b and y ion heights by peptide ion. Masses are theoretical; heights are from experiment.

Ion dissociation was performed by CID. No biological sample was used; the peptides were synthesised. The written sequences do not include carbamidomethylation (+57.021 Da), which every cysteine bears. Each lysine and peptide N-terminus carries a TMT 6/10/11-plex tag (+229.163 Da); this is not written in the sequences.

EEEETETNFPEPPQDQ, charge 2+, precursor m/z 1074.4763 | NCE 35
(487.215) 40 [y4]
(584.267) 999 [y5]
(617.298) 10 [b3]
(713.310) 10 [y6]
(746.341) 30 [b4]
(810.363) 669 [y7]
(847.388) 30 [b5]
(957.431) 340 [y8]
(976.431) 170 [b6]
(1077.479) 10 [b7]
(1172.522) 130 [y10]
(1191.521) 330 [b8]
(1301.564) 20 [y11]
(1338.590) 759 [b9]
(1402.612) 20 [y12]
(1435.643) 10 [b10]
(1564.685) 719 [b11]

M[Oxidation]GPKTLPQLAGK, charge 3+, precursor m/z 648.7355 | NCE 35
(421.768) 166 [y6^2+]
(433.297) 250 [y2]
(495.296) 83 [b5^2+]
(504.334) 333 [y3]
(551.838) 999 [b6^2+]
(617.418) 250 [y4]
(664.394) 166 [b8^2+]
(720.936) 333 [b9^2+]
(756.455) 250 [b10^2+]
(784.965) 166 [b11^2+]
(842.530) 666 [y6]
(1102.669) 83 [b6]

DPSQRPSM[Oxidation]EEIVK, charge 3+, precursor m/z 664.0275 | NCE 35
(345.197) 749 [b1]
(376.276) 125 [y1]
(407.224) 125 [b5^2+]
(475.344) 125 [y2]
(588.428) 125 [y3]
(637.306) 250 [b9^2+]
(717.471) 125 [y4]
(823.443) 999 [y12^2+]

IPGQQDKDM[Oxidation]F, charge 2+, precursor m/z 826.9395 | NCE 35
(343.254) 470 [b1]
(613.369) 60 [b7^2+]
(625.387) 30 [b4]
(655.816) 509 [y9^2+]
(670.882) 999 [b8^2+]
(744.400) 90 [b9^2+]
(753.446) 100 [b5]
(785.406) 290 [y4]
(868.473) 280 [b6]
(900.433) 30 [y5]
(1028.492) 30 [y6]
(1156.551) 10 [y7]
(1213.572) 20 [y8]
(1310.625) 739 [y9]